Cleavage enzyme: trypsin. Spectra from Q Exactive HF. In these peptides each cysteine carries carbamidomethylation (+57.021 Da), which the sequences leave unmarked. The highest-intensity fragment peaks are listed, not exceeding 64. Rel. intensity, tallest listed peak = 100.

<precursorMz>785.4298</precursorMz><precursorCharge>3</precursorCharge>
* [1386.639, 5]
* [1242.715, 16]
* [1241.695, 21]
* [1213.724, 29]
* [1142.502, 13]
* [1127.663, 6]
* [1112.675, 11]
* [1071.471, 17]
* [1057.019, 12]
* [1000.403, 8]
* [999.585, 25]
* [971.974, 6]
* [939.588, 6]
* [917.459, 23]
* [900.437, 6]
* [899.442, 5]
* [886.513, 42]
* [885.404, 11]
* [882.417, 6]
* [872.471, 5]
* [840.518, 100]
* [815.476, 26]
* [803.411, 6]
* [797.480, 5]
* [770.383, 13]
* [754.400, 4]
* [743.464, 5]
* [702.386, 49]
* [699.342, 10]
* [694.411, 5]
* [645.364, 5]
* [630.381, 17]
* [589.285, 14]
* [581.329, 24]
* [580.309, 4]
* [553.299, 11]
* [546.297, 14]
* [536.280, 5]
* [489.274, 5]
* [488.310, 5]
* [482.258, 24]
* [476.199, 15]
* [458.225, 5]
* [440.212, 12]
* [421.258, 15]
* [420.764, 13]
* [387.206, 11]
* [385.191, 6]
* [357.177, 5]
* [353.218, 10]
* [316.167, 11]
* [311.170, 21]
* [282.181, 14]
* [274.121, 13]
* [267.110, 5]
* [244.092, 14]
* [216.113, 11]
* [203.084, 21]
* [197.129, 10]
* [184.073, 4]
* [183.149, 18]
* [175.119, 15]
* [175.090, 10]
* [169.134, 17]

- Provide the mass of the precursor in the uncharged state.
  In daltons, 2353.268, from (m/z − 1.00728) × 3.

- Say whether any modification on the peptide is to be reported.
  No.

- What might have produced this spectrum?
  AMICIITNPVNSTVPIAAEVLK
Est. probability: 0.99

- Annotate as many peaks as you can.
  a2 at 175.09, b2 at 203.08, PIA internal at 282.18, NPV internal at 311.17, b3 at 316.17, PIAA internal at 353.22, ICI internal at 387.21, y8^2 at 420.76, b4 at 476.20, PIAAE internal at 482.26, y4 at 488.31, PIAAEV internal at 581.33, b5 at 589.29, y6 at 630.38, y7 at 743.46, b7 at 803.41, y8 at 840.52, b8-18 at 899.44, b8-17 at 900.44, b8 at 917.46, y9 at 939.59, y11 at 1127.66, y12 at 1241.70
Probable co-eluting peptide: DAGITLLAIGVGSGIGR, charge 2, m/z 785.45; its peaks: y1 at 175.12, b3 at 244.09, b4 at 357.18, b5 at 458.23, y5 at 489.27, y6 at 546.30, y7 at 645.36, y8 at 702.39, y9 at 815.48, y10 at 886.51, y12 at 1112.68, y13 at 1213.72